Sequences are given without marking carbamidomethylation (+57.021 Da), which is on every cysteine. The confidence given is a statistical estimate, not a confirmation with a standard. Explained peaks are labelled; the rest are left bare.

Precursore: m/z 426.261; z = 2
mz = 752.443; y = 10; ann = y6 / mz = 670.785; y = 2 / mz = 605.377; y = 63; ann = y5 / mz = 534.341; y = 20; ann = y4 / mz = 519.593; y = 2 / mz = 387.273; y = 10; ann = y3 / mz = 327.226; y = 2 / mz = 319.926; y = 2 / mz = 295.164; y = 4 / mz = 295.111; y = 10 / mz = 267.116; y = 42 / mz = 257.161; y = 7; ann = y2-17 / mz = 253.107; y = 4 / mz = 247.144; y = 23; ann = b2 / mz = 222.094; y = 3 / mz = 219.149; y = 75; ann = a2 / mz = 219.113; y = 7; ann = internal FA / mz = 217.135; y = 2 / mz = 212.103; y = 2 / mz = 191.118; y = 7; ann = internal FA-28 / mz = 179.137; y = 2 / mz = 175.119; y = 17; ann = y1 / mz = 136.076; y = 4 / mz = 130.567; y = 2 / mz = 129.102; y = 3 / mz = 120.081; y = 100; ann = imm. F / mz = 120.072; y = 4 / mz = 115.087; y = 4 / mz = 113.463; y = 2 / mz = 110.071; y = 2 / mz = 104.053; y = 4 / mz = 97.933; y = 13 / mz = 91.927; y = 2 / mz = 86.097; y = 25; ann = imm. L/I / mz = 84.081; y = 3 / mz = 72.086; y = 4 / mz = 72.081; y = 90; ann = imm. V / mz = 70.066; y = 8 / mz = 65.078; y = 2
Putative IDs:
1. VFAFIVR (confidence 99%)
Formula: C43H66N10O8 | Calculated mass: 850.5065 Da | Intensity explained: 77% | Backbone bonds with an ion: 5 of 6 | Protein: PID domain-containing protein (NEMVEDRAFT_v1g205864, A7S2P5) | Residues: 168-174 | Species: Nematostella vectensis | Order not shown by the fragments: I5-V6

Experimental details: The sample material stems from Nematostella vectensis. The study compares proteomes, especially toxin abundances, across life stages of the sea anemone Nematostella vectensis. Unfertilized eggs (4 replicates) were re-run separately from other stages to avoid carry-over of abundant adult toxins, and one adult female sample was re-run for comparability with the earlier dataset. The protease here was trypsin. Which instrument and fragmentation? Q Exactive and HCD.